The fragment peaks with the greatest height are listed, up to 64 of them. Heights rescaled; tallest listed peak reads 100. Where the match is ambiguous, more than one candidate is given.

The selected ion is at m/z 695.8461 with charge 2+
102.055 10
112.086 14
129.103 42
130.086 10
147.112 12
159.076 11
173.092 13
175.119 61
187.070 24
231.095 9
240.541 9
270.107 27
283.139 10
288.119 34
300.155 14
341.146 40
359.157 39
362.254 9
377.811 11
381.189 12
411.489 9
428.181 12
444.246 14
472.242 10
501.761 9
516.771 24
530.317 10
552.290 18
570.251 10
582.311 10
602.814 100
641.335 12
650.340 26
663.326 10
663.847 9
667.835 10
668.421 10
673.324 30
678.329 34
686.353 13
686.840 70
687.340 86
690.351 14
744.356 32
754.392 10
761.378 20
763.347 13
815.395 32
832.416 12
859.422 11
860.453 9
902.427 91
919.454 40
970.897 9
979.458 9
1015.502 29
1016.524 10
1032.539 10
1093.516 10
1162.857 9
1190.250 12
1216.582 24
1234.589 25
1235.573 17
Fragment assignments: y1 (175.119); y5 (530.317); y6 (690.351); y7 (761.378); y8 (832.416); y9 (919.454); y10 (1032.539); y10(2+) (516.771); y11(2+) (552.290); y12(2+) (602.814); b2 (187.070); b3 (288.119); b4 (359.157); b5 (472.242); b13 (1216.582); y6-NH3 (673.324); y7-NH3 (744.356); y8-NH3 (815.395); y9-NH3 (902.427); y10-NH3 (1015.502); b3-H2O (270.107); b4-H2O (341.146); a2 (159.076); a5 (444.246); p-H2O(2+) (686.840); p-NH3(2+) (687.340); internal TA (173.092); Imm-E (102.055); Imm-R-NH3 (112.086)
Assignment: GETALSAAC[+57.0215]GAARR
Match confidence: 99%
Modifications: carbamidomethylation on C9; Monoisotopic mass: 1389.6783 Da; Precursor error: -0.5 ppm; Measured neutral mass: 1389.678 Da; Order taken from the database: G1-E2, G10-R13

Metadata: Sample details: run type: standard. Fragmentation type: HCD. Source: synthetic peptides.